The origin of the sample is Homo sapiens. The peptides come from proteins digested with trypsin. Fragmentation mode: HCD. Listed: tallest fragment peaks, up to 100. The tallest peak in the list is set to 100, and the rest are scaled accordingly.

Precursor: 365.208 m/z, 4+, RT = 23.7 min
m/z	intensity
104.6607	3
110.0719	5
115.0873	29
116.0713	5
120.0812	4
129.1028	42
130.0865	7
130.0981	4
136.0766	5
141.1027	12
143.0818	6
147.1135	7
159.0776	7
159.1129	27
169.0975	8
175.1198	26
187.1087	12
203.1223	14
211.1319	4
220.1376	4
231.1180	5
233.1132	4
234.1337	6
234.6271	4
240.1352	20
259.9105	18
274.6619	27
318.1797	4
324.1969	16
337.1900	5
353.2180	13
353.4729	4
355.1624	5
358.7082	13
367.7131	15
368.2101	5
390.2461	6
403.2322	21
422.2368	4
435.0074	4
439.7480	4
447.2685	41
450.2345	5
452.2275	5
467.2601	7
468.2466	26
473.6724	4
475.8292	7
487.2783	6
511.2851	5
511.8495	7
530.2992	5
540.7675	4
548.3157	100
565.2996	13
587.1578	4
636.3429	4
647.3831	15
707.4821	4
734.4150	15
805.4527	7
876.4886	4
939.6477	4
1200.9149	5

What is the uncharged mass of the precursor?
Neutral mass: 1456.803 Da; formula: (m/z − 1.00728) × 4.

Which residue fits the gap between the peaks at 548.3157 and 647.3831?
It works out to 99.0674, which fits valine (V) (residue mass 99.0684).

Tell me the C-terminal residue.
The residue is arginine (R).

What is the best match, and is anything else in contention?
{"QKLDPAASVTGSKR": 0.99}

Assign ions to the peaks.
mz,ion
548.3157,y5
447.2685,y4
115.0873,int. AA-28
274.6619,y5^2+
159.1129,int. SV-28
468.2466,b4-17
175.1198,y1
403.2322,y8^2+
240.1352,b2-17
324.1969,y6^2+
734.4150,y7
647.3831,y6
367.7131,y7^2+
353.2180,b3-17
358.7082,y7-18^2+
565.2996,b5-17
141.1027,int. PA-28
187.1087,int. SV
169.0975,int. PA
467.2601,b4-18
805.4527,y8
159.0776,int. AS
487.2783,y10^2+
234.1337,b4-18^2+
143.0818,int. AA
390.2461,y3
355.1624,int. DPAA
530.2992,y5-18
636.3429,b6-17
876.4886,y9
318.1797,b6-18^2+
234.6271,b4-17^2+